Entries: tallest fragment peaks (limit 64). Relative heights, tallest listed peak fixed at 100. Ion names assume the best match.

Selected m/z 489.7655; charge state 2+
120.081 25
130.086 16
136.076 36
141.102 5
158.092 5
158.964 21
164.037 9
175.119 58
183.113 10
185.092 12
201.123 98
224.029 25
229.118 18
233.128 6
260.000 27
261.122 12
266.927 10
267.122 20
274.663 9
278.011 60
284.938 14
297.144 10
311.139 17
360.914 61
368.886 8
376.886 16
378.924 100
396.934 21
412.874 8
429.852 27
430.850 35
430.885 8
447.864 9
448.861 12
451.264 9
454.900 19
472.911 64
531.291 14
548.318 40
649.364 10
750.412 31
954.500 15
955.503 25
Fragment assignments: y1 +R at 175.119, y3 +YI at 451.264, y4 +P at 548.318, y4(2+) at 274.663, y5 +T at 649.364, y6 +T at 750.412, b2 +DL at 229.118, y1-NH3 at 158.092, y4-NH3 at 531.291, a2 at 201.123, immonium Y at 136.076
Assignment: DLTTPYIR, probability 99%
Modifications: none
Formula: C44H71N11O14
Calculated mass: 977.5182 Da
Precursor mass error: -1.8 ppm
Intensity explained: 31%
From protein: Serine protease inhibitor A3K (Serpina3k, P05545)
Neutral mass: 977.516 Da
Order not fixed by the main ion series: D1-L2, Y6-I7

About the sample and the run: The sample was taken from Rattus norvegicus. Conditions of this sample: method: nanoLC-MS/MS, data-dependent acquisition, label-free. The digest was prepared with trypsin.